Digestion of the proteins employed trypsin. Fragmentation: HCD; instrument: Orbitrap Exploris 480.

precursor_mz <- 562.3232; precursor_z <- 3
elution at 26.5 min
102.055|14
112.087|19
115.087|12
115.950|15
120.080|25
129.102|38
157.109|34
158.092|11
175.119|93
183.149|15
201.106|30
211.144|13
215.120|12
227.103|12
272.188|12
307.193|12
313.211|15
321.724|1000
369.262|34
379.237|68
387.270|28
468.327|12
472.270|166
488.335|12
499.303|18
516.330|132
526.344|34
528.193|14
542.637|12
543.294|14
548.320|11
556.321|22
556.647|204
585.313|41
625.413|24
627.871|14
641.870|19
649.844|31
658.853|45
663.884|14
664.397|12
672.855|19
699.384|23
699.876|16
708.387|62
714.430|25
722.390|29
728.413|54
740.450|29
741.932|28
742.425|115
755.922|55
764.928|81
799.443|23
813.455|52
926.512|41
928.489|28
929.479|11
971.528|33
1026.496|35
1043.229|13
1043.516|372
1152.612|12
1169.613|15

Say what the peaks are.
y1 +R at 175.12; y3 +VL at 387.27; y4(2+) +R at 272.19; y5(2+) +V at 321.72; y6(2+) +D at 379.24; y8(2+) +GE at 472.27; y10 +PE at 1169.61; y10(2+) at 585.31; y11(2+) +F at 658.85; y12(2+) +V at 708.39; y13(2+) +I at 764.93; b3 +RIV at 369.26; b4 +F at 516.33; b5(2+) +P at 307.19; b6 +E at 742.43; b7 +G at 799.44; b8 +E at 928.49; b9 +D at 1043.52; b11(2+) +VR at 649.84; b12(2+) +V at 699.38; b13(2+) +L at 755.92; y1-H2O at 157.11; y1-NH3 at 158.09; y4-NH3 at 526.34; y5-NH3 at 625.41; y5-NH3(2+) at 313.21; y6-NH3 at 740.45; y8-NH3 at 926.51; y10-NH3 at 1152.61; y12-NH3(2+) at 699.88; b4-NH3 at 499.30; b9-NH3 at 1026.50; a4 at 488.34; a6 at 714.43; parent-H2O(3+) at 556.32; parent-NH3(3+) at 556.65; int(PE) at 227.10; int(VRVL) at 468.33; int(PEGED) at 528.19; imm. E at 102.06; imm. R-NH3 at 112.09; imm. F at 120.08

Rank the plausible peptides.
1) RIVFPEGEDVRVLR, 0.99

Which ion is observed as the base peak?
It is y5(2+) at m/z 321.724: the last 5 residues (VRVLR), charge 2+.

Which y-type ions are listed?
y1, y3, y4, y5, y6, y8, y10, y11, y12 and y13.

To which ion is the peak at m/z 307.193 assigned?
Peak at m/z 307.193, assigned b5(2+): the first 5 residues (RIVFP), charge 2+.

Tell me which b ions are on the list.
b3, b4, b5, b6, b7, b8, b9, b11, b12 and b13.